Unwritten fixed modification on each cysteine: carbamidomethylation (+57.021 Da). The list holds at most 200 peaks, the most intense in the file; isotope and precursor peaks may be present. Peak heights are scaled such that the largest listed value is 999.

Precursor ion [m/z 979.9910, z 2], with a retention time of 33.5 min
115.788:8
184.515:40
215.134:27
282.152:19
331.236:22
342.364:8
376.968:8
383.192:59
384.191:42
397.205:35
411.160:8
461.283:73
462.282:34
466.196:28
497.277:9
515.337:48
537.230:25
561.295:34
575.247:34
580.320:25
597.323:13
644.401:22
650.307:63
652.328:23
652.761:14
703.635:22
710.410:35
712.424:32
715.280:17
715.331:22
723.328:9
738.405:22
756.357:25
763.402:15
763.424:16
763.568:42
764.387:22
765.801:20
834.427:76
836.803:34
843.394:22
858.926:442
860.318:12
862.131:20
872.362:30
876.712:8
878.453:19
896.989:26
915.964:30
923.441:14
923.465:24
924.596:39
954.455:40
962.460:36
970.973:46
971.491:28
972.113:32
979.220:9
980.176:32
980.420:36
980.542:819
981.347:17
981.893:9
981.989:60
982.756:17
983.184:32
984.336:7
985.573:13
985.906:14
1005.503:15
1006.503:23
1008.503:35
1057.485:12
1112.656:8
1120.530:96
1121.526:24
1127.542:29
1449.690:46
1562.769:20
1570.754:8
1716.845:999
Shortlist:
#1 IEPGIDITDQSEAEWKK: confident
PTMs: none
Formula: C86H135N21O31
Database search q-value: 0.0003
Taxon: Caulobacter vibrioides
Neutral mass: 1957.967 Da
Peaks accounted for: [(383.192, "int PGID"), (397.205, "b4"), (461.283, "y3"), (462.282, "y3 iso1"), (597.323, "int PGIDIT"), (710.410, "a7"), (738.405, "b7"), (858.926, "y15++"), (923.441, "y16++"), (970.973, "p-H2O++"), (1005.503, "y8"), (1120.530, "y9"), (1121.526, "y9 iso1"), (1449.690, "y12"), (1562.769, "y13"), (1716.845, "y15")]

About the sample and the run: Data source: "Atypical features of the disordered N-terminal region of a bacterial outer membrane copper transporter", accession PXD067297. Sample origin: Caulobacter vibrioides NA1000. Experimental condition: strain: NA1000; medium: PYE. Peptides were generated by digestion with trypsin. Instrument: timsTOF Pro.